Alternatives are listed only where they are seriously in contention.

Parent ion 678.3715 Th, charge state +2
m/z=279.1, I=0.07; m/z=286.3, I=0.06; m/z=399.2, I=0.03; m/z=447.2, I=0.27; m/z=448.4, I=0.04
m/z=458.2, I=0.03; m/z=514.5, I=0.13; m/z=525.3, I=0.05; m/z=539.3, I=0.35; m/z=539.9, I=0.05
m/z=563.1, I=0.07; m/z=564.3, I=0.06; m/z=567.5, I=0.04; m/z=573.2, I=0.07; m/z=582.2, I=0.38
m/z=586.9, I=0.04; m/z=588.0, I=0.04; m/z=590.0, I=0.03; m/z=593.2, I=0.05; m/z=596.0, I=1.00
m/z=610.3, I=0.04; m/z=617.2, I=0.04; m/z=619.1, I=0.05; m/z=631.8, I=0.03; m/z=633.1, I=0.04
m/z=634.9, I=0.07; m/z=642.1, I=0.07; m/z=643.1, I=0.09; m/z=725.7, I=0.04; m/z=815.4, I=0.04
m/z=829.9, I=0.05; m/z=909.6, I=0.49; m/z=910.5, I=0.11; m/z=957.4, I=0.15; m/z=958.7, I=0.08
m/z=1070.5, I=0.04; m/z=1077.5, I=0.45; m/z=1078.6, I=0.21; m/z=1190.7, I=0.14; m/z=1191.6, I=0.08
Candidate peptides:
1. DGLLPHLYPAIF (0.99)
Monoisotopic mass: 1354.7285 Da
Mass error: -0.1 ppm
Intensity explained: 69%
Organism: Schizosaccharomyces pombe
Precursor neutral mass: 1354.728 Da
Order not fixed by the main ion series: D1-L3, P5-H6, P9-A10
Annotation: 279.1: y2, 286.3: b3, 399.2: b4, 447.2: y4, 448.4: y4 13C, 539.3: b10 2+, 596.0: b11 2+, 610.3: y5, 633.1: b6, 909.6: b8, 910.5: b8 13C, 957.4: y8, 1070.5: y9, 1077.5: b10, 1078.6: b10 13C, 1190.7: b11, 1191.6: b11 13C

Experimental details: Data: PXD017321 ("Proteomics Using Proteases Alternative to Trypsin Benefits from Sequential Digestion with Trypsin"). The sample was prepared from Schizosaccharomyces pombe OY26. The study compares proteases alternative to trypsin (elastase, AspN, GluC, chymotrypsin, proteinase K), alone or in sequential digestion with trypsin, for protein identification and sequence coverage in fission yeast whole cell lysates. The runs deposited here are replicate digests of one lysate with AspN or GluC. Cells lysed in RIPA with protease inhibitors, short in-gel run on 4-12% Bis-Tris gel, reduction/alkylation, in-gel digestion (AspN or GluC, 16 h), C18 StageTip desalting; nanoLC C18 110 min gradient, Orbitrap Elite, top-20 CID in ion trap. Enzymatic digestion was performed using Asp-N. Precursors were fragmented using CID; instrument: LTQ Orbitrap Elite. Expect fragment mass errors of up to 0.5 m/z.